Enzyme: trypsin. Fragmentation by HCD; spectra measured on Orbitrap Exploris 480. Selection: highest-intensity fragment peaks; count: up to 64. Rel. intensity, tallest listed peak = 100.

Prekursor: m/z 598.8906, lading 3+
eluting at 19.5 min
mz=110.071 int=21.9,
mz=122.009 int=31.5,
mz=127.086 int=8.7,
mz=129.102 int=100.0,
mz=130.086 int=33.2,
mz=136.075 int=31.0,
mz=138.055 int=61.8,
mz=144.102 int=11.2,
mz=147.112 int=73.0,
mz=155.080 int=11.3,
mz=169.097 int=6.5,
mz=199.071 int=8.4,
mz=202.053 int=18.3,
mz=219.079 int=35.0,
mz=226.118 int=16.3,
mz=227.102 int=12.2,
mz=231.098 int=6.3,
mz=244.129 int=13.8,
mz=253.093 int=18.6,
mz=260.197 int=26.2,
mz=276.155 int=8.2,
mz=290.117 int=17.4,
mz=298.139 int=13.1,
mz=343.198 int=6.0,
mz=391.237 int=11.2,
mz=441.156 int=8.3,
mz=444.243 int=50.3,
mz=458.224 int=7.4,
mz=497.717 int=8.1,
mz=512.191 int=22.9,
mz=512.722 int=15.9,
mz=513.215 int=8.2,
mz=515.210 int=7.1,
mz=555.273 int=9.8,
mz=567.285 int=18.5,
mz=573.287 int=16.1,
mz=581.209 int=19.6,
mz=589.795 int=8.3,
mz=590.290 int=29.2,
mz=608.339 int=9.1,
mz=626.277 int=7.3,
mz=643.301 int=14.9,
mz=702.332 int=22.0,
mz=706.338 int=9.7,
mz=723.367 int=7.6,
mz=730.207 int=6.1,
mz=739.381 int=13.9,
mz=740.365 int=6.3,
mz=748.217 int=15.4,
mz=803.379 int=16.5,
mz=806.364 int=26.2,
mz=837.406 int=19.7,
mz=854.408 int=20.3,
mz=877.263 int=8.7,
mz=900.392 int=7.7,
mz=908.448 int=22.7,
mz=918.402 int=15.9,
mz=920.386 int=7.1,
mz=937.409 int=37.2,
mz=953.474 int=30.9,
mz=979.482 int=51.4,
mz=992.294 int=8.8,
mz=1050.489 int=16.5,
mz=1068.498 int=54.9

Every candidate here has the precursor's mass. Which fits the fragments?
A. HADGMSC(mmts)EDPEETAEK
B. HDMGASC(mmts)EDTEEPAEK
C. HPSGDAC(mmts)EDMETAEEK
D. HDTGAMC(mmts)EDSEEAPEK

(B)
b and y ions with a match: 9 for A, 13 for B, 3 for C and 6 for D.

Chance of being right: 99%
Labelled peaks: {"110.071": "Imm-H", "129.102": "y1-H2O", "130.086": "y1-NH3", "147.112": "y1", "253.093": "b2", "276.155": "y2", "298.139": "internal EPA", "441.156": "b4", "444.243": "y4", "512.191": "b5", "555.273": "y5-H2O", "573.287": "y5", "581.209": "b6-H2O", "702.332": "y6", "730.207": "b7-H2O", "748.217": "b7", "803.379": "y7", "877.263": "b8", "900.392": "y8-H2O", "918.402": "y8", "992.294": "b9"}
Another precursor seems to contribute: KDVDNAYMIK/2 at m/z 598.80, with b2 244.129, y2 260.197, b3 343.198, y3 391.237, b4 458.224, b6 643.301, y6 739.381, b7 806.364, y7 854.408, b8 937.409, y8 953.474, b9 1050.489, y9 1068.498